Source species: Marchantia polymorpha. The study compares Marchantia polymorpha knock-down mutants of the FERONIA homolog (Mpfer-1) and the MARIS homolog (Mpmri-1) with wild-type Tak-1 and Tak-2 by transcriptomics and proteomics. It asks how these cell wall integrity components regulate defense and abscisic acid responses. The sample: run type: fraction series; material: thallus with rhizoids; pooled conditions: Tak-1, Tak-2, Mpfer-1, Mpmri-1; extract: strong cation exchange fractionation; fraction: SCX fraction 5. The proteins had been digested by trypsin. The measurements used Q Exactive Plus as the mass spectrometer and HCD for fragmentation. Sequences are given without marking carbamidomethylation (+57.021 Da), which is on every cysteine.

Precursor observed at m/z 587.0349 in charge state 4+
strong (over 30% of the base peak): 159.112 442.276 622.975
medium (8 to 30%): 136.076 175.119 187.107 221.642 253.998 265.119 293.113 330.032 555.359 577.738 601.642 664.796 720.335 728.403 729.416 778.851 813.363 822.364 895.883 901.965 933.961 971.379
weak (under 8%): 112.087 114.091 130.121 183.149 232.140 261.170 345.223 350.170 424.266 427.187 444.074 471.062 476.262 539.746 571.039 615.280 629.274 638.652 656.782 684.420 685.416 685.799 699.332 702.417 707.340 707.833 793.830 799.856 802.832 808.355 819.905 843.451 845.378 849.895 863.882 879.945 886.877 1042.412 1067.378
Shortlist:
1. SVYEPMQTGLIAIDSM(ox)IPIGR with a calcium ion in place of two protons (+37.947 Da); the site is not settled (less likely)
Measured neutral mass: 2344.110 Da
Annotated peaks:
| m/z | ion |
|---|---|
| 175.119 | y1 |
| 232.140 | y2 |
| 345.223 | y3 |
| 442.276 | y4 |
| 221.642 | y4++ |
| 555.359 | y5 |
| 819.905 | y15++ |
| 933.961 | y17++ |
| 187.107 | b2 |
| 350.170 | b3 |
| 424.266 | y4-H2O |
| 159.112 | a2 |
| 265.119 | internal YE-CO |
| 293.113 | internal YE |
| 112.087 | imm(R-NH3) |
| 136.076 | imm(Y) |